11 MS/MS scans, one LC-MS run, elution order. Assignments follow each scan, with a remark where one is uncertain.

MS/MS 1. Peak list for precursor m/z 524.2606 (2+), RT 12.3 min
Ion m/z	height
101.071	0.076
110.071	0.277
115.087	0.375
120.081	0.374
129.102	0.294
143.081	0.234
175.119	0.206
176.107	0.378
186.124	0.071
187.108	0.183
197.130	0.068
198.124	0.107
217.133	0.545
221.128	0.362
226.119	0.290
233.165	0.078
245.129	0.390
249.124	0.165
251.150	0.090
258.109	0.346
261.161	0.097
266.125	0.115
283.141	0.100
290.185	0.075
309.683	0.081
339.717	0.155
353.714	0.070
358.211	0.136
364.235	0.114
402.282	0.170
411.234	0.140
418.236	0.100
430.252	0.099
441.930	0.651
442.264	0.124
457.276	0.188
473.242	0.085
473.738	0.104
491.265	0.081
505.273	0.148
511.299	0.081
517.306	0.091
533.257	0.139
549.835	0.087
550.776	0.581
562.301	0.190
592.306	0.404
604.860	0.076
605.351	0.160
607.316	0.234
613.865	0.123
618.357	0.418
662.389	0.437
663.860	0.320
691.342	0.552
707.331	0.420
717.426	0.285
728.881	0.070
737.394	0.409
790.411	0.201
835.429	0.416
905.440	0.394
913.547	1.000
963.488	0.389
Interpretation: AADVEACVAKA, 99%
Fragment ions:
y5 491.265
y6 562.301
y7 691.342
y8 790.411
y9 905.440
b2 143.081
b3 258.109
a2 115.087

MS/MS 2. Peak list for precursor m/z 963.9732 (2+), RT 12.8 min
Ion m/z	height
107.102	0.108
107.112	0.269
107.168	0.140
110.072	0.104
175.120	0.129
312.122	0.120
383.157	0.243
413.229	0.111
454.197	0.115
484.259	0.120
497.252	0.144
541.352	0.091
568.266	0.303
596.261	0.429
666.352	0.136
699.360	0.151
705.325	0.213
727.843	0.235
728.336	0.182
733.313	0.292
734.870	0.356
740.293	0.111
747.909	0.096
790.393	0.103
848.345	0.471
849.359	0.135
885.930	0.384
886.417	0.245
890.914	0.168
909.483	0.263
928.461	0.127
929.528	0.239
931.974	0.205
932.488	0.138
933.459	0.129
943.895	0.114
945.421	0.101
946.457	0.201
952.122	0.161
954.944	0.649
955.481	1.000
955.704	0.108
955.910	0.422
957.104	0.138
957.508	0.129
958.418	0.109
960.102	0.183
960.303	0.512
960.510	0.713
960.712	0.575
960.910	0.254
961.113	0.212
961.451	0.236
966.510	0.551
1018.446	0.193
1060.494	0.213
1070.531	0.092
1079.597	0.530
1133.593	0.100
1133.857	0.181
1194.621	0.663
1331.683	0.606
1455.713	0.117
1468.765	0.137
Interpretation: GVC[Propionamide]QHHDLGPLGSAAHTR, 75%; alternatively something else, 25%
Fragment ions:
y1 175.120
y3 413.229
y4 484.259
y7 699.360
y9 909.483
y10 966.510
y11 1079.597
y12 1194.621
y13 1331.683
y13 2+ 666.352
y14 1468.765
y14 2+ 734.870
y16 2+ 885.930
b5 596.261
b6 733.313
b7 848.345
b9 1018.446
y15-NH3 2+ 790.393
a5 568.266
a6 705.325
immonium H 110.072

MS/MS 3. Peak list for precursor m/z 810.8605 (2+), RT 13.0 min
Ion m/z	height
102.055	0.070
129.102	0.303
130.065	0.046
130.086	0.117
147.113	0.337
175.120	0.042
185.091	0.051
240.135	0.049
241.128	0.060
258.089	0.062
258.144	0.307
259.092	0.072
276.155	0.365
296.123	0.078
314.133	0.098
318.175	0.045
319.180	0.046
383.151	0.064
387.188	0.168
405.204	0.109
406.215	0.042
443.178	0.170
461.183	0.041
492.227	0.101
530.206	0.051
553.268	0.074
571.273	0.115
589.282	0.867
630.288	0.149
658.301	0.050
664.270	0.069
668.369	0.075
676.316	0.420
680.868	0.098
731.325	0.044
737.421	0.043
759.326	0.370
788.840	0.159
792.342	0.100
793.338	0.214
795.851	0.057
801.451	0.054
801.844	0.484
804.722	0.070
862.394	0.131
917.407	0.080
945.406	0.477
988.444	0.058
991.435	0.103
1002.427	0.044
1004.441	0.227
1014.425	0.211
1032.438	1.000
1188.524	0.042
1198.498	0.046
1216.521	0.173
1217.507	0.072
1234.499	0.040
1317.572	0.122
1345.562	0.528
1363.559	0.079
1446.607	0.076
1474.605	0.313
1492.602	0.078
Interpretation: TRENEEWSPSEEK, 99%
Fragment ions:
y1 147.113
y2 276.155
y4 492.227
y5 589.282
y6 676.316
y7 862.394
y8 991.435
y11 1363.559
b5 630.288
b6 759.326
b7 945.406
b8 1032.438
b10 1216.521
b11 1345.562
b12 1474.605
y1-H2O 129.102
y1-NH3 130.086
y2-H2O 258.144
y3-H2O 387.188
y5-H2O 571.273
y6-H2O 658.301
b2-NH3 241.128
b8-H2O 1014.425
a7 917.407
a8 1004.441
a10 1188.524
a11 1317.572
a12 1446.607
internal SP 185.091
internal EE 259.092
internal PSE-H2O 296.123
internal PSE 314.133
internal PSEE 443.178
immonium E 102.055

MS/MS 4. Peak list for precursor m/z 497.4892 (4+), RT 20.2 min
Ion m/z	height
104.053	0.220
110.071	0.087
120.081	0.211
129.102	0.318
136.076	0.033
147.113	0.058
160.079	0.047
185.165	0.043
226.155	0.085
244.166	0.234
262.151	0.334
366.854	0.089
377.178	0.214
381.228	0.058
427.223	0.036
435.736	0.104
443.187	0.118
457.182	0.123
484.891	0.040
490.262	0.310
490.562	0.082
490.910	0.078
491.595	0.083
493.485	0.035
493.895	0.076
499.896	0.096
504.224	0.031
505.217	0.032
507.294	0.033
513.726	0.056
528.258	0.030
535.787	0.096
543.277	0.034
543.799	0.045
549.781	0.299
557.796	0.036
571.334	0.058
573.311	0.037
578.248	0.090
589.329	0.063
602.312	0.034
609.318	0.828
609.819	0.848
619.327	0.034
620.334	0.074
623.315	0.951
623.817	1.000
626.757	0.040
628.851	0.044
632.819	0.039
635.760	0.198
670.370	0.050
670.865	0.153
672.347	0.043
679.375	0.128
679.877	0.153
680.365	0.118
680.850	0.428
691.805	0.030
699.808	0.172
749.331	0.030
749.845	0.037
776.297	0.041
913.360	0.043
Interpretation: no reliable match

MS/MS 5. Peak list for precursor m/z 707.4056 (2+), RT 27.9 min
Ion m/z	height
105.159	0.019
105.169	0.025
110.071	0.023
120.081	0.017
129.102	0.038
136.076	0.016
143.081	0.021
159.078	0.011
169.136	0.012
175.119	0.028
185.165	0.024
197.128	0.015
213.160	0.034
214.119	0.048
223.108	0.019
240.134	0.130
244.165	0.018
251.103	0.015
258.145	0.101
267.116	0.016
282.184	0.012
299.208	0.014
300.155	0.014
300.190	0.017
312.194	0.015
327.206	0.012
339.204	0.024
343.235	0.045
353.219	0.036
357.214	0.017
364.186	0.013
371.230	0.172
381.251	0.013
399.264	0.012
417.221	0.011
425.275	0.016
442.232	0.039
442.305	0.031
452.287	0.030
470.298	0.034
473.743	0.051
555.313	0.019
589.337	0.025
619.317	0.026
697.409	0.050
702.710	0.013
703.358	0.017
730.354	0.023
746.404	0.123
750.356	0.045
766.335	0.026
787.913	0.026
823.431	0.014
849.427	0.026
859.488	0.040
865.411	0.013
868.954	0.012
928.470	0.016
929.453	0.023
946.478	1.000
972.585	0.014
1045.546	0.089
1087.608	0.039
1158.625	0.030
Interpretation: AAAIN[Deamidated]IIPTTTGAAK, 65%; alternatively something else, 35%
Fragment ions:
y8 746.404
y9 859.488
y11 1087.608
b2 143.081
b3 214.119
b4 327.206
b5 442.232
b6 555.313
y1-H2O 129.102
a4 299.208

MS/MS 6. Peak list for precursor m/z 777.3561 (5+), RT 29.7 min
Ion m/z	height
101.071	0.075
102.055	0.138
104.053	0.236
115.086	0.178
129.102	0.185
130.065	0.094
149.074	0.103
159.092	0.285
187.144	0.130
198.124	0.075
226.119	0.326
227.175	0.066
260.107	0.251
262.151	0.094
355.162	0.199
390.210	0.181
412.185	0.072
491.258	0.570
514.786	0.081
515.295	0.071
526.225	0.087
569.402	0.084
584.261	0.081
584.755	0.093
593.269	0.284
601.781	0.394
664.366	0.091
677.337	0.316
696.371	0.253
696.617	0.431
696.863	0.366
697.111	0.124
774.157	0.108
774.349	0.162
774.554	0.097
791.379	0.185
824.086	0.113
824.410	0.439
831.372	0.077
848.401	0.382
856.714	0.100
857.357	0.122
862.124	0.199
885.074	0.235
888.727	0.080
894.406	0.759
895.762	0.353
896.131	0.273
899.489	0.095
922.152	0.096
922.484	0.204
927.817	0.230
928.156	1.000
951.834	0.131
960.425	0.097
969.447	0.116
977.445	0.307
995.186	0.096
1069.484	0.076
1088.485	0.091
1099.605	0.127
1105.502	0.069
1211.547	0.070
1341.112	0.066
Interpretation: MQFT[Dehydrated]HEIEQM[Oxidation]CCVKKGCNHGPAPIPQEGNWTQSR, 15%; alternatively MQFTHEIE[Dehydrated]QM[Oxidation]CCVKKGCNHGPAPIPQEGNWTQSR, 10%; alternatively MQFTHE[Dehydrated]IEQM[Oxidation]CCVKKGCNHGPAPIPQEGNWTQSR, 10%; alternatively something else, 65%
The doubt is over which residue is modified.
Fragment ions under the best match:
y2 262.151
y3 390.210
y4 491.258
y5 677.337
y6 791.379
y7 848.401
y8 977.445
y9 1105.502
y10 2+ 601.781
b2 260.107
b23 3+ 856.714
b24 2+ 1341.112
b24 3+ 894.406
b26 3+ 969.447
b29 3+ 1069.484
y6-NH3 774.349
y7-NH3 831.372
y8-NH3 960.425
y9-NH3 1088.485
y10-NH3 2+ 593.269
internal PQ-CO 198.124
internal PQ 226.119
internal PQE 355.162
internal PQEG 412.185
internal PQEGN 526.225
immonium Q 101.071
immonium E 102.055
immonium M 104.053
immonium W 159.092

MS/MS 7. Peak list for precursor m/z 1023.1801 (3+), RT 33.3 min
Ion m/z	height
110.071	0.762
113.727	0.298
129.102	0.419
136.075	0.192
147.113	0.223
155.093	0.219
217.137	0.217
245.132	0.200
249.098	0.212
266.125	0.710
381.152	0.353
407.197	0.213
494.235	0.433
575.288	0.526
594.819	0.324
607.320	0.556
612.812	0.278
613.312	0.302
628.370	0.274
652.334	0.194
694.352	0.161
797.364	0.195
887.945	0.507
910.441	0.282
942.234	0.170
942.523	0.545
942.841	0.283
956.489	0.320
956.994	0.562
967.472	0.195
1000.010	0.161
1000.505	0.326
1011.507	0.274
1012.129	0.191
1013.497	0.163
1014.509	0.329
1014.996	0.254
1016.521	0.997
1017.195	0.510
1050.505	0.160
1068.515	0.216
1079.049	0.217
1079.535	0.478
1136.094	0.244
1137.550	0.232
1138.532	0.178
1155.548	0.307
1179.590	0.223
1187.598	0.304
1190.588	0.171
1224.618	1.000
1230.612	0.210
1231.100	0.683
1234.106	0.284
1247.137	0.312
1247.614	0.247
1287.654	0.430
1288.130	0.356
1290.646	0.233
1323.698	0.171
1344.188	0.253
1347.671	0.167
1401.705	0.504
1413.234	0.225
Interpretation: no confident match

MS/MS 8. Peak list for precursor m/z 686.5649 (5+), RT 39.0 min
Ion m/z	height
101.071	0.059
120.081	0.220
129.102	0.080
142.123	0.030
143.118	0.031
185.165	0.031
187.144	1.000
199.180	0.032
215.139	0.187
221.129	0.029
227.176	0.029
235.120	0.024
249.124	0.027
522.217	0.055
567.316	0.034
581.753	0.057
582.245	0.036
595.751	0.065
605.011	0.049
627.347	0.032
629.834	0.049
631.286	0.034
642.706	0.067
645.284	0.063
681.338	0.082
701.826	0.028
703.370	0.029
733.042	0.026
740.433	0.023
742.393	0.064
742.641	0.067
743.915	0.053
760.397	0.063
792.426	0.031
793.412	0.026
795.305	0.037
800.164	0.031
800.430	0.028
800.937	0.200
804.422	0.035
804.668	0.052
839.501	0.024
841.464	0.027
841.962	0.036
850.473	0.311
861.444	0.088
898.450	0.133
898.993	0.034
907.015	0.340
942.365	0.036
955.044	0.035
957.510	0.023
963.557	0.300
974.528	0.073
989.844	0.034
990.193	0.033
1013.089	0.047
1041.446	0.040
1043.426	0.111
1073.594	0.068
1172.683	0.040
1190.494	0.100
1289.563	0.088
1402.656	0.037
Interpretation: TIFTPHVDC[Propionamide]GDFVIIVNADKVVLTGNKENAK, 35%; alternatively something else, 65%
Fragment ions:
y6 703.370
y7 760.397
y8 861.444
y9 974.528
y10 1073.594
y14 2+ 743.915
y15 2+ 800.937
y16 2+ 850.473
y16 3+ 567.316
y17 2+ 907.015
y17 3+ 605.011
y18 2+ 963.557
y18 3+ 642.706
y19 2+ 1013.089
b2 215.139
b27 3+ 990.193
y1-H2O 129.102
y9-NH3 957.510
y15-NH3 2+ 792.426
y16-H2O 2+ 841.464
y16-NH3 2+ 841.962
y18-NH3 2+ 955.044
a2 187.144
internal II-CO 199.180
internal FT-CO 221.129
internal II 227.176
internal PH 235.120
internal FT 249.124
immonium F 120.081

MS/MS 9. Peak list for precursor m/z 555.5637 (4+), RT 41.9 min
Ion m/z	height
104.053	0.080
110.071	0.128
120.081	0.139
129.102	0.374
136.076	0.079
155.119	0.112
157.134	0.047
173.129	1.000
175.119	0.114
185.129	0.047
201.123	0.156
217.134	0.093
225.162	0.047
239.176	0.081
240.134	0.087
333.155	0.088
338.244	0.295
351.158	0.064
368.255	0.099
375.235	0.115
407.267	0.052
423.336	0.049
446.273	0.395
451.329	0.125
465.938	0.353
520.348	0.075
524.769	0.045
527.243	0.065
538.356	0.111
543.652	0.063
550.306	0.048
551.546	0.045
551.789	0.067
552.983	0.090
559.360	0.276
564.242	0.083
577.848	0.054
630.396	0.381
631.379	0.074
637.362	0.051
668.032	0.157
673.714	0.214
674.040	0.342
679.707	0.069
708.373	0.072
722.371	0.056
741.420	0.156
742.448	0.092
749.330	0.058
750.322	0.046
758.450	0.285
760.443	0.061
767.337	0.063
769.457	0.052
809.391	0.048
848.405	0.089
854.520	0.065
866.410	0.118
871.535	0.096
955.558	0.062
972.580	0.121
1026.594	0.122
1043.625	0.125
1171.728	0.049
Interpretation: SLGS[Dehydrated]SNHANVVKATLQALASLR, 40%; alternatively SLGSS[Dehydrated]NHANVVKATLQALASLR, 40%; alternatively something else, 20%
The doubt is over which residue is modified.
Fragment ions under the best match:
y1 175.119
y3 375.235
y4 446.273
y5 559.360
y6 630.396
y7 758.450
y8 871.535
y9 972.580
y10 1043.625
y11 1171.728
y14 2+ 742.448
y20 3+ 673.714
b2 201.123
b7 2+ 333.155
b11 2+ 524.769
y7-NH3 741.420
y8-NH3 854.520
y9-NH3 955.558
y10-NH3 1026.594
y11-NH3 2+ 577.848
y15-NH3 2+ 769.457
b3-H2O 240.134
a2 173.129
internal AL-CO 157.134
internal AL 185.129
immonium H 110.071

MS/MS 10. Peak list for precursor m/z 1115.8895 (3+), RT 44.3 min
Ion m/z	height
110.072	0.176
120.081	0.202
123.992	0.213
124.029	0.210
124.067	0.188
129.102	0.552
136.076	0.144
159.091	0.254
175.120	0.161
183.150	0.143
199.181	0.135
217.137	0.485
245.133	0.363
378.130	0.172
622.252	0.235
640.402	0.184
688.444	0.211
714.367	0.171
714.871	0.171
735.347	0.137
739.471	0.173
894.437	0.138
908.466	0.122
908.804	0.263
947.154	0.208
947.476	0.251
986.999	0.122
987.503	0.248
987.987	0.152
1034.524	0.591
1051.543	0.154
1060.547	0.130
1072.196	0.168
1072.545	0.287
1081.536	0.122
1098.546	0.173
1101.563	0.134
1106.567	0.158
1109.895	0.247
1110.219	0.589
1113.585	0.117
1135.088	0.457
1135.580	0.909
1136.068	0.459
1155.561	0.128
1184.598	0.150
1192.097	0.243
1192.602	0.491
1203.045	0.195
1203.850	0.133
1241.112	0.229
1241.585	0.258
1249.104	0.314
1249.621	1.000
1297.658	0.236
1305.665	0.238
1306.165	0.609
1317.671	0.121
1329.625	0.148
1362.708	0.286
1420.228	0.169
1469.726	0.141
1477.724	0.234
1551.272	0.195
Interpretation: MLFDDLLNN[Deamidated]PAKWMVESRDEHDIVLTSR, 40%; alternatively MLFDDLLN[Deamidated]NPAKWMVESRDEHDIVLTSR, 10%; alternatively something else, 50%
The doubt is over which residue is modified.
Fragment ions under the best match:
y1 175.120
y6 688.444
y10 1184.598
y12 2+ 714.367
y16 2+ 986.999
y19 2+ 1135.088
y20 2+ 1192.602
y21 2+ 1249.621
y22 2+ 1306.165
y23 2+ 1362.708
y24 2+ 1420.228
y25 2+ 1477.724
y26 2+ 1551.272
b2 245.133
b5 622.252
b6 735.347
b18 2+ 1081.536
b22 2+ 1329.625
y21-NH3 2+ 1241.112
y22-NH3 2+ 1297.658
b18-H2O 2+ 1072.545
a2 217.137
prec-H2O 3+ 1109.895
prec-NH3 3+ 1110.219
immonium H 110.072
immonium F 120.081
immonium W 159.091
y12 2+ 13C 714.871
y16 2+ 13C 987.503
y19 2+ 13C 1135.580

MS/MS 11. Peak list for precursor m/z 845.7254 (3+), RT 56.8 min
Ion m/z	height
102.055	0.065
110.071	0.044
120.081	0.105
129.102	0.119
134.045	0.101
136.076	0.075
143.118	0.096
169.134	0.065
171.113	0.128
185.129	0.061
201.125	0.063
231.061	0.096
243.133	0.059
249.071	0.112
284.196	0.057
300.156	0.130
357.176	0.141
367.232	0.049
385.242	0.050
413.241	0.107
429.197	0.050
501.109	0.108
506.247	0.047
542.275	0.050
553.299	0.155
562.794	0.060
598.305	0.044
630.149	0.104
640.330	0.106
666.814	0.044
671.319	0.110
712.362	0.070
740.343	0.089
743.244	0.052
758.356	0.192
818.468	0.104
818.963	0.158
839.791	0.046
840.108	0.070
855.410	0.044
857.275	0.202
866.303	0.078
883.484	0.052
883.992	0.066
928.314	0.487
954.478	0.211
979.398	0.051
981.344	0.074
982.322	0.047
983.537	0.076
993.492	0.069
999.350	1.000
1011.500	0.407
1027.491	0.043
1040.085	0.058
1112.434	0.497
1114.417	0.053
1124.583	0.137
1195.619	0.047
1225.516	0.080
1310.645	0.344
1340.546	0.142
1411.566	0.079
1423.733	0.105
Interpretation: LGLEEESPVGLADLIAANIEDDDD, carrying a sodium ion in place of a proton (+21.982 Da) at an undetermined site, 90%
Fragment ions:
y1 134.045
y2 249.071
y4 501.109
y5 630.149
y7 857.275
y8 928.314
y9 999.350
y10 1112.434
y11 1225.516
y12 1340.546
b2 171.113
b3 284.196
b4 413.241
b6 671.319
b7 758.356
b8 855.410
b9 954.478
b10 1011.500
b11 1124.583
b12 1195.619
b13 1310.645
b14 1423.733
y2-H2O 231.061
y9-H2O 981.344
y9-NH3 982.322
b7-H2O 740.343
b10-H2O 993.492
a2 143.118
a4 385.242
internal LA 185.129
internal LE 243.133
internal GLE 300.156
internal NIE 357.176
internal PVGL 367.232
internal GLEE 429.197
internal PVGLAD 553.299
immonium E 102.055

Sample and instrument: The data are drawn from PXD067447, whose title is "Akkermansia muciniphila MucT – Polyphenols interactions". The sample comes from Akkermansia muciniphila ATCC BAA-835. Experimental condition: strain: MucT (ATCC BAA-835); material: cells; medium: basal medium; treatment: vehicle control; time: 21 h. The protease here was trypsin. Acquired on Orbitrap Exploris 480 with HCD.